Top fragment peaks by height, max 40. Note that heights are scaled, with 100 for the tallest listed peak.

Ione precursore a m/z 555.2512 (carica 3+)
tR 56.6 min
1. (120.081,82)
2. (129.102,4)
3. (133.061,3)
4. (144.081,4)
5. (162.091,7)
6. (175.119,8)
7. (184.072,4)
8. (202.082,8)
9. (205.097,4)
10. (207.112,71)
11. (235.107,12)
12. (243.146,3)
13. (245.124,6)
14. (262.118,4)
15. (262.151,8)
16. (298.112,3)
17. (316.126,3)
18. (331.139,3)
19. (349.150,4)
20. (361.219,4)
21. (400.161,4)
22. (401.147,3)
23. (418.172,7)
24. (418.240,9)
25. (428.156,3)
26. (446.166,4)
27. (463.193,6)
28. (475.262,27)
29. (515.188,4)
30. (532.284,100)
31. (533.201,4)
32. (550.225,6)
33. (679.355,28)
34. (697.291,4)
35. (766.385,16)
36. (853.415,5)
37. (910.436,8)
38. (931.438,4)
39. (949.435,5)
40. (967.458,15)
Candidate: SFGGSNFGGSSFGGGVSR
Assignment confidence: firm
PTMs: none; Formula: C71H102N22O25; Matched intensity: 89%; Bond coverage: 14 of 17; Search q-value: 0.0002; Protein's organism: Segatella baroniae
Annotation: 120.08: immonium F | 175.12: y1 | 184.07: int SN-H2O | 202.08: int SN | 205.10: int FG | 207.11: a2 | 235.11: b2 | 245.12: y2-NH3 | 262.12: int NF | 262.15: y2 | 316.13: int GGSN | 331.14: b4-H2O | 349.15: b4 | 361.22: y3 | 418.17: b5-H2O | 418.24: y4 | 475.26: y5 | 532.28: y6 | 533.20: b6-NH3 | 550.23: b6 | 679.36: y7 | 697.29: b7 | 766.39: y8 | 853.42: y9 | 910.44: y10 | 967.46: y11

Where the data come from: The sample analysed here came from Segatella baroniae B14. Sample conditions: strain: B14; material: cells; medium: M2-B. The peptides result from digestion with trypsin. The mass spectrometer used was Q Exactive HF, with HCD as the fragmentation method.